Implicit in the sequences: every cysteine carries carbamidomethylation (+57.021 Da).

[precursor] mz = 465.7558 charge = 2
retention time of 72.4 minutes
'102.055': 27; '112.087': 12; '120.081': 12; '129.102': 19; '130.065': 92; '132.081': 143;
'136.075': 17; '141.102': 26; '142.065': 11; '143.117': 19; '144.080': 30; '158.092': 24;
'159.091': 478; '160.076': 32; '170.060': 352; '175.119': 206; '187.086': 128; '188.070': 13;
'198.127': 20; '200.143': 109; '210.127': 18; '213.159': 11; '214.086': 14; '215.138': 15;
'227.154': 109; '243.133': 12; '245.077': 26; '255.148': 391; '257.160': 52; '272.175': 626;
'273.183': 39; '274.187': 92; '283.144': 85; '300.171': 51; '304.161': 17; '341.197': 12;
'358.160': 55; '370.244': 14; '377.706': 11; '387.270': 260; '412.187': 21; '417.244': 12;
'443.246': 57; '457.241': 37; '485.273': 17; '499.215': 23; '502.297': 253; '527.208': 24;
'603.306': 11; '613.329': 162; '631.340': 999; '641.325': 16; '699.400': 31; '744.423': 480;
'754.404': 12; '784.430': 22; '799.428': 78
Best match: WIEDIVR (prob. 99%)
Mods: none; Intensity explained: 66%; Cleavages seen: 6 of 6; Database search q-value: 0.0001; Precursor neutral mass: 929.497 Da
Peak labels:
'102.055': 27 immonium E; '112.087': 12 immonium R-NH3; '120.081': 12 none; '129.102': 19 none; '130.065': 92 none; '132.081': 143 none;
'136.075': 17 none; '141.102': 26 none; '142.065': 11 none; '143.117': 19 none; '144.080': 30 none; '158.092': 24 y1-NH3;
'159.091': 478 immonium W; '160.076': 32 none; '170.060': 352 none; '175.119': 206 y1; '187.086': 128 none; '188.070': 13 none;
'198.127': 20 none; '200.143': 109 none; '210.127': 18 none; '213.159': 11 int(IV); '214.086': 14 none; '215.138': 15 int(IE-CO);
'227.154': 109 none; '243.133': 12 int(IE); '245.077': 26 int(ED); '255.148': 391 none; '257.160': 52 y2-NH3; '272.175': 626 a2;
'273.183': 39 none; '274.187': 92 y2; '283.144': 85 none; '300.171': 51 b2; '304.161': 17 none; '341.197': 12 none;
'358.160': 55 int(IED); '370.244': 14 y3-NH3; '377.706': 11 none; '387.270': 260 y3; '412.187': 21 none; '417.244': 12 none;
'443.246': 57 none; '457.241': 37 parent-NH3++; '485.273': 17 y4-NH3; '499.215': 23 none; '502.297': 253 y4; '527.208': 24 none;
'603.306': 11 none; '613.329': 162 y5-H2O; '631.340': 999 y5; '641.325': 16 none; '699.400': 31 none; '744.423': 480 y6;
'754.404': 12 none; '784.430': 22 none; '799.428': 78 none

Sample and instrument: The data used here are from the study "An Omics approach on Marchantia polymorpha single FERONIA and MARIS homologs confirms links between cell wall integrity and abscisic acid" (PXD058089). Source species: Marchantia polymorpha. Experimental condition: run type: fraction series; material: thallus with rhizoids; pooled conditions: Tak-1, Tak-2, Mpfer-1, Mpmri-1; extract: strong cation exchange fractionation; fraction: SCX fraction 8. For digestion, trypsin was used. Recorded with HCD fragmentation (instrument: Q Exactive Plus).